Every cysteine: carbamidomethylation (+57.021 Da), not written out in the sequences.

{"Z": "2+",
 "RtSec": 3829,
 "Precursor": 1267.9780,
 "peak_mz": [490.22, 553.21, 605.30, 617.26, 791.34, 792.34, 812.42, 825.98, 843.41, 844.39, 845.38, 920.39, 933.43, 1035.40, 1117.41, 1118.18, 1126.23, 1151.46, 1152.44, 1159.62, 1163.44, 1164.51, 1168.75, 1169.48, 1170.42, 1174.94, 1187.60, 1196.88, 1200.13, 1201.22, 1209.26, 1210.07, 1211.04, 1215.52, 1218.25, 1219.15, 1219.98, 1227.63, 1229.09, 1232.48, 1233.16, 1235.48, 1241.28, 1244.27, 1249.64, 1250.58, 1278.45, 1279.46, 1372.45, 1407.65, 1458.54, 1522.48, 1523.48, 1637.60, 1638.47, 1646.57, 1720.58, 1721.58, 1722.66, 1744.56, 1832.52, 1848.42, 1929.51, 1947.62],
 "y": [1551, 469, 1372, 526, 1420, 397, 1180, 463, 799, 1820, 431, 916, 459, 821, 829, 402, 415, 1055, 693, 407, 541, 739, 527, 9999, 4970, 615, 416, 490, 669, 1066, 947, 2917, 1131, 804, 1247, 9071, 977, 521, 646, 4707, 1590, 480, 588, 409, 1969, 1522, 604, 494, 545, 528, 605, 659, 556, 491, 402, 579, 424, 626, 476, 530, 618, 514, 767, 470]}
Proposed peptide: SVDTS[Phospho]VQTDDEDQDEWDMPSR
Probability correct: 0.65
Could also be: SVDT[Phospho]SVQTDDEDQDEWDMPSR [0.20]; S[Phospho]VDTSVQTDDEDQDEWDMPSR [0.05]; SVDTSVQT[Phospho]DDEDQDEWDMPSR [0.05]
The fragments leave the site open.
Protein: Protein piccolo (Pclo, Q9QYX7)
Peak assignments under the best match:
- 490.22: y4
- 605.30: y5
- 791.34: y6
- 792.34: y6+i
- 920.39: y7
- 1035.40: y8
- 1117.41: y18^2
- 1159.62: b11-H3PO4
- 1163.44: y9
- 1174.94: y19^2
- 1215.52: y20-H2O^2
- 1219.15: p-H3PO4^2
- 1278.45: y10
- 1279.46: y10+i
- 1372.45: b12
- 1407.65: y11
- 1522.48: y12
- 1523.48: y12+i
- 1637.60: y13
- 1638.47: y13+i
- 1646.57: b15-H3PO4
- 1720.58: y14-H2O
- 1721.58: y14-NH3
- 1722.66: y14-NH3+i
- 1744.56: b15

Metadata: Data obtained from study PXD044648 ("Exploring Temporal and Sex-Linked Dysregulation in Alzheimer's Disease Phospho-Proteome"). The sample material stems from Mus musculus. Sample conditions: material: hippocampus; time: 9 months of age; extract: TiO2-enriched phosphopeptides. The digesting enzyme was trypsin. MS2 spectra: CID, acquired on LTQ Orbitrap Elite. Fragment masses are of low resolution, good to about 0.5 m/z.